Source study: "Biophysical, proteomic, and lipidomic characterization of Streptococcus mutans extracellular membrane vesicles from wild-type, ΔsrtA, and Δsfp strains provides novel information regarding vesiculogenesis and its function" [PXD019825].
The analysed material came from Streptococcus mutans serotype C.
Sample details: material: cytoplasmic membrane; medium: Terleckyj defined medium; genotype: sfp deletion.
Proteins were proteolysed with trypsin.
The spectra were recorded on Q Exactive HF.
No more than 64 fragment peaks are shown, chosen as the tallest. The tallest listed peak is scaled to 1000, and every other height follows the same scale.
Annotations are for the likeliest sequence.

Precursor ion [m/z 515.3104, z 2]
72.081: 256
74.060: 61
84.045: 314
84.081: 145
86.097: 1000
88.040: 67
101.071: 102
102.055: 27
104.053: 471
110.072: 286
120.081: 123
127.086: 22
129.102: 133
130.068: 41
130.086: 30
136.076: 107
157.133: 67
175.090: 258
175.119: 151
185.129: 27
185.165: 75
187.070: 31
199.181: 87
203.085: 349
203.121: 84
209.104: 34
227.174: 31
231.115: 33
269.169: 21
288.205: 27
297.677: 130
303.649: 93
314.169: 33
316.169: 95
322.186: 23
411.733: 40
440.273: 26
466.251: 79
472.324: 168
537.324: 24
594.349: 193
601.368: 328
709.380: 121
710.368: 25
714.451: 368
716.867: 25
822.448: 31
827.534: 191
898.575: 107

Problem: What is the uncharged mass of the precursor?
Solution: 1028.606 Da, which is the difference m/z − 1.00728 multiplied by 2.

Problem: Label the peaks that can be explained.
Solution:
y1 +R: 175.119
y2 +L: 288.205
y4 +AI: 472.324
y5 +E: 601.368
y6 +L: 714.451
y7 +I: 827.534
y8 +A: 898.575
b2 +MA: 203.085
b3 +I: 316.169
a2: 175.090
AI-CO internal: 157.133
AI internal: 185.129
IL-CO internal: 199.181
IL internal: 227.174
LEA internal: 314.169
E-H2O immonium: 84.045
L/I immonium: 86.097
E immonium: 102.055
M immonium: 104.053

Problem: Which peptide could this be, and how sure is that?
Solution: MAILEAILR - 99%

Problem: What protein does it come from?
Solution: Aspartate carbamoyltransferase catalytic subunit (pyrB, Q8DUP5), residues 297 to 305.

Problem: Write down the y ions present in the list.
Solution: y1, y2, y4, y5, y6, y7 and y8.

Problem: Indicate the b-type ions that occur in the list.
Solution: b2 and b3.

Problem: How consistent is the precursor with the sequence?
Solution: Computed m/z 515.3099, giving +1.0 ppm error.